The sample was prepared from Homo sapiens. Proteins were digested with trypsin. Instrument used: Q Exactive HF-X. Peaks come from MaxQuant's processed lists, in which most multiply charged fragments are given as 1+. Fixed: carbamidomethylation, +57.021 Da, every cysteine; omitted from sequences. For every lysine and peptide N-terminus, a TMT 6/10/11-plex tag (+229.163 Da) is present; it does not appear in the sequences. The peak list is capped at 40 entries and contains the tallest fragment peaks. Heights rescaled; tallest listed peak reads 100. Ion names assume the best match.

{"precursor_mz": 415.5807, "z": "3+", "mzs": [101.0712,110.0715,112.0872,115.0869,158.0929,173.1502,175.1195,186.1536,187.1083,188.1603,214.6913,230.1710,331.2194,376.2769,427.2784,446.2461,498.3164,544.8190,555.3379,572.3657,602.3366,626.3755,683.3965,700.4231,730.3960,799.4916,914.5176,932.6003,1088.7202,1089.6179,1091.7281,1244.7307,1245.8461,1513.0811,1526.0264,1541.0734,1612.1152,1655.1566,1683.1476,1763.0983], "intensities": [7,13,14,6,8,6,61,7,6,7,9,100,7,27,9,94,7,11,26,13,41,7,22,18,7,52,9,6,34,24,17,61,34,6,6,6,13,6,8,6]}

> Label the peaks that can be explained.
y1 +R = 175.1195, y5 = 572.3657, y7 +GA = 700.4231, y8 +V = 799.4916, b1 +T = 331.2194, b2 +D = 446.2461, b4 +VG = 602.3366, b6 +AG = 730.3960, b8 +AL = 914.5176, y1-17 = 158.0929, y3-17 = 427.2784, y4-17 = 498.3164, y5-17 = 555.3379, y6-17 = 626.3755, y7-17 = 683.3965, precursor = 1244.7307, Imm-R-17 = 112.0872, cleaved tag = 230.1710

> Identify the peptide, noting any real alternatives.
TDVGAGALRR, 0.99

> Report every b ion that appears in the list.
b1, b2, b4, b6 and b8.